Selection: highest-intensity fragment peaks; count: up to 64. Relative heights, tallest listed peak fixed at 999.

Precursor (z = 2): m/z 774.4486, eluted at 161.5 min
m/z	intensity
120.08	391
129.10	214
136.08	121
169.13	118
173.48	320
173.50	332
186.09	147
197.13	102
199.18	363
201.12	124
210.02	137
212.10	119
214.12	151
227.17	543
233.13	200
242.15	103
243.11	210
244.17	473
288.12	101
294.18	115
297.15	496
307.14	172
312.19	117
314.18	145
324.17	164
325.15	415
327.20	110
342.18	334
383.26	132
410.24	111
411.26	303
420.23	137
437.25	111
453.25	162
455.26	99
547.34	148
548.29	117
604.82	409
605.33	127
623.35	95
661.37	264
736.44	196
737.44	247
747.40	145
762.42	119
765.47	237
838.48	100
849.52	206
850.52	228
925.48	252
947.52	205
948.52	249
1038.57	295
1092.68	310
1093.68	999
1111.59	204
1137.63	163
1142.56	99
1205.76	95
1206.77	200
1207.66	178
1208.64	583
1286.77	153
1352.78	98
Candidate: VPTLVLYTLQIC(+57.02)K
Estimated confidence: very strong, 99%
Modified residues: carbamidomethylation on C12; Formula: C72H122N16O19S; Error: +2.2 ppm; Backbone bonds with an ion: 9 of 12; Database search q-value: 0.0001; From protein: Protein-tyrosine kinase 2-beta (Ptk2b, Q9QVP9); Residues: 523-535
Peak labels:
b4: 411.26
y8: 1038.57
y5: 661.37
y7: 925.48
y1-H2O: 129.10
y2: 307.14
y9: 1137.63
y3: 420.23
a4: 383.26
Imm-Y: 136.08
y6: 762.42
a2: 169.13
y4: 548.29
b2: 197.13

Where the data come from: Source species: Mus musculus. Proteins were subjected to digestion with trypsin. The measurements used Orbitrap Fusion Lumos as the mass spectrometer and HCD for fragmentation.